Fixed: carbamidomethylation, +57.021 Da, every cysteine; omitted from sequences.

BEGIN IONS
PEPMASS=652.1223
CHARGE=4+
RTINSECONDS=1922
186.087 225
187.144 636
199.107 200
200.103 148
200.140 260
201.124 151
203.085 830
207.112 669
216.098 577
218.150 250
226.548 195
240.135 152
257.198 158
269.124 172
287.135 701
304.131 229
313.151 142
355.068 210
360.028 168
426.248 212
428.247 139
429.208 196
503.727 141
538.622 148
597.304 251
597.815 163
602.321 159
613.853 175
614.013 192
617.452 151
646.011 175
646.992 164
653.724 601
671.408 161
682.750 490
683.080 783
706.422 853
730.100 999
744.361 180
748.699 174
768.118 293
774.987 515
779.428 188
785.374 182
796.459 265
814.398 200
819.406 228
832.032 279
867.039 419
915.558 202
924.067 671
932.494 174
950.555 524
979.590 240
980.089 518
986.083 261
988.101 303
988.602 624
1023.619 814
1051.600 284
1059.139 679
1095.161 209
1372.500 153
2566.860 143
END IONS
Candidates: {"MATNAAAQNAIKKKLVQRLEHAAK": 0.99}
PTMs: none; Molecular formula: C112H197N37O32S; Monoisotopic mass: 2604.4646 Da; Precursor mass error: -1.7 ppm; Intensity explained: 60%; Neutral mass: 2604.460 Da; Residues whose order the peaks leave open: M1-A2, A10-I11, K12-L15, V16-E20, H21-A22, A23-K24
Identified fragments: 186.087 int. NA, 200.103 int. AQ, 200.140 y2-H2O, 201.124 y2-NH3, 203.085 b2, 216.098 int. TN, 218.150 y2, 257.198 int. KK, 269.124 int. ATN-H2O, 287.135 int. ATN, 304.131 b3, 426.248 y4, 682.750 y18+++, 683.080 y18+++ iso1, 706.422 y19+++, 730.100 y20+++, 768.118 y21+++, 774.987 y13++, 867.039 y15++, 915.558 y16-NH3++, 924.067 y16++, 979.590 y17-NH3++, 980.089 y17-NH3++ iso1, 988.101 y17++, 988.602 y17++ iso1, 1023.619 y18++, 1051.600 y9, 1059.139 y19++

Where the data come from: organism=Homo sapiens. Sample details: clinical group: rheumatoid arthritis; material: CD14+ monocytes; method: LC-MS/MS Q Exactive. Enzyme used for proteolysis: trypsin. Fragmentation was done with HCD.